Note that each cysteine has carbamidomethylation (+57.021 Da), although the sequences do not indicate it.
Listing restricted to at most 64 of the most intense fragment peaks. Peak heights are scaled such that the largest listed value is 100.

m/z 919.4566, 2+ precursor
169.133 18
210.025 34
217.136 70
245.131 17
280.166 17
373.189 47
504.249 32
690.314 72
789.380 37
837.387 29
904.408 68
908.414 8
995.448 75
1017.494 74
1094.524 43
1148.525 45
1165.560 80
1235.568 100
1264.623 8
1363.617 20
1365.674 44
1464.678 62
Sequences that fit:
- FEPVTVAVSAGQYENAR (fairly high, 90%)
Chemical formula: C81H124N22O27; Monoisotopic mass: 1836.9006 Da; Precursor mass error: -1.1 ppm; Bonds covered: 7 of 16; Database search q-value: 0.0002; From protein: Agmatine deiminase (aguA, Q88R68); Protein's organism: Pseudomonas putida; Residues whose order the peaks leave open: F1-V4, G11-R17
Assigned peaks: 837.387: y7, 908.414: y8, 995.448: y9, 1094.524: y10, 1148.525: y11-NH3, 1165.560: y11, 1264.623: y12, 1365.674: y13
Further peaks fit a co-eluting peptide: MIQTQSMLDVADNSGAR (2+, m/z 918.93): 245.131: b2, 373.189: b3, 504.249: y5, 690.314: y7, 789.380: y8, 904.408: y9, 1017.494: y10, 1235.568: y12, 1363.617: y13, 1464.678: y14

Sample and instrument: organism=Pseudomonas putida KT2440. Conditions of this sample: strain: PaW85 (KT2440 isogenic); material: whole cells; genotype: wild type; medium: M9 glucose + casamino acids; time: mid-log phase. Proteins were digested with trypsin. The mass spectrometer was LTQ Orbitrap XL.